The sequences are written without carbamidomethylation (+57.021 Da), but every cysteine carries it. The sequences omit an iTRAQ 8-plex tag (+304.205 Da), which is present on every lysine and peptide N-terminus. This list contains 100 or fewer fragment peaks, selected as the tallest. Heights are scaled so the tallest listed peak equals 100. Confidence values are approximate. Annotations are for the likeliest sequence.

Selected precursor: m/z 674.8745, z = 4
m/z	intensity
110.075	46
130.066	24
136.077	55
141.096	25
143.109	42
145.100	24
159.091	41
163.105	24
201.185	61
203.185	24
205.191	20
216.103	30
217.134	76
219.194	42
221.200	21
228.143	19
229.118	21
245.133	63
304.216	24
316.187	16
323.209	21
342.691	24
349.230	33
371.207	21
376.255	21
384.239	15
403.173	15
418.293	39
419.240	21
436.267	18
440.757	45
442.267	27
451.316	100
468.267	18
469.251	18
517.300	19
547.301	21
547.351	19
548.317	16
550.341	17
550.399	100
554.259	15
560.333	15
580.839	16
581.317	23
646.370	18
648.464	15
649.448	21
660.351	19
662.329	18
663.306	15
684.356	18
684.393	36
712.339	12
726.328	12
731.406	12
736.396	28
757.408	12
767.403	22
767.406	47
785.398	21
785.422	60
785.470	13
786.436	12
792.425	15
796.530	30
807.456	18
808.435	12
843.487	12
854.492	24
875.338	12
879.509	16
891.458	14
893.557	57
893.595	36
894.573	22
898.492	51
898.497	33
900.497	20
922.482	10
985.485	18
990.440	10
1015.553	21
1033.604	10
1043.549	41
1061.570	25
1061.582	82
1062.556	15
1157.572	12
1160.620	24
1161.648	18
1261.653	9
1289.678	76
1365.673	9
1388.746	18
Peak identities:
- y1, 451.316
- y3, 649.448
- y4, 796.530
- b3²⁺, 342.691
- b4, 785.422
- b5, 898.497
- b6, 1061.570
- b7, 1160.620
- b8, 1289.678
- b9, 1388.746
- y9-NH3²⁺, 646.370
- b4-H2O, 767.406
- b5-H2O²⁺, 440.757
- b6-H2O, 1043.549
- b10-H2O²⁺, 736.396
- immonium Y, 136.077
Best match: NQHTLYVEVTNEAPFVVK (confidence 0.99)
Modifications: only the fixed ones; Bond coverage: 10 of 17; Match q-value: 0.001; From protein: Cadherin domain-containing protein (CDH3, A0ABI7W1L3); Taxon: Felis catus; Observed mass: 2695.469 Da; Order not shown by the fragments: N1-H3, T10-P14

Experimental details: Organism: Felis catus. The sample: time: 7 days post-infection. enzyme=trypsin. MS/MS acquired on TripleTOF 5600.